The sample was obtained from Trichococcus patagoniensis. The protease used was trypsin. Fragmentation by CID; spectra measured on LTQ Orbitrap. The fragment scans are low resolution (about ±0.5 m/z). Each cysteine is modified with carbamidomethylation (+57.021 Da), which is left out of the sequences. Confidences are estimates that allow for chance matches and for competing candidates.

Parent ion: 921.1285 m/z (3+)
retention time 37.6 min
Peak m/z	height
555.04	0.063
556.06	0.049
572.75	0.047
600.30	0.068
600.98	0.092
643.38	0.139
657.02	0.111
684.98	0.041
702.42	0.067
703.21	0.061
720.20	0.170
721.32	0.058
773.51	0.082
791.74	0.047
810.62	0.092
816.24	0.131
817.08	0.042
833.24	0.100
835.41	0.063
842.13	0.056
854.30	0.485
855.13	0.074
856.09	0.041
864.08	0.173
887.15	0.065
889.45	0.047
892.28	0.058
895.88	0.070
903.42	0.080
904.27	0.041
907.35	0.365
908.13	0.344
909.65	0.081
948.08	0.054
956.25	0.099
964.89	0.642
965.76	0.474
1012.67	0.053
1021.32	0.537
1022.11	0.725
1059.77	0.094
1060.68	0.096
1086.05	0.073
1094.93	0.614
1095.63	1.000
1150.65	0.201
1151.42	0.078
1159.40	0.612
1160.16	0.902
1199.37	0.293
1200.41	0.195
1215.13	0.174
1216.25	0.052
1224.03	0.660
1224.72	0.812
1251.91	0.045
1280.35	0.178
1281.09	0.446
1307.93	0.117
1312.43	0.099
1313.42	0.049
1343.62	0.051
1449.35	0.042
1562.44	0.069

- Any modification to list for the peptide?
  No, there is none to report.

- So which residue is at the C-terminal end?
  K = lysine.

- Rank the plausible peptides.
  SNLEEFIDSGSAAKLPSKEDYYGLK (prob. 0.99)

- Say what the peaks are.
  600.30 = y10^2+ | 643.38 = y5 | 657.02 = y11^2+ | 720.20 = b6 | 721.32 = b6 isotope | 773.51 = y21^3+ or b15-NH3^2+ | 791.74 = y14^2+ | 833.24 = b7 | 835.41 = y15^2+ | 854.30 = y23^3+ | 864.08 = y16^2+ | 887.15 = y7 | 907.35 = y17^2+ | 964.89 = y18^2+ | 1021.32 = y19^2+ | 1059.77 = b20^2+ | 1086.05 = y20-H2O^2+ | 1094.93 = y20^2+ | 1150.65 = y21-H2O^2+ | 1159.40 = y21^2+ | 1199.37 = y10 | 1200.41 = y10 isotope | 1215.13 = y22-H2O^2+ | 1224.03 = y22^2+ | 1281.09 = y23^2+ | 1307.93 = b24^2+ | 1312.43 = y11 | 1313.42 = y11 isotope

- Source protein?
  PTS system IIA component (Glc family) /PTS system IIB component (Glc family) /PTS system IIC component (Glc family) (C8U37_11112, A0A2T5IJD2), residues 527 to 551.

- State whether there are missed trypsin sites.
  Yes, 2; the enzyme did not cut after K14 and K18.

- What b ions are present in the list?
  b6, b7, b20 and b24.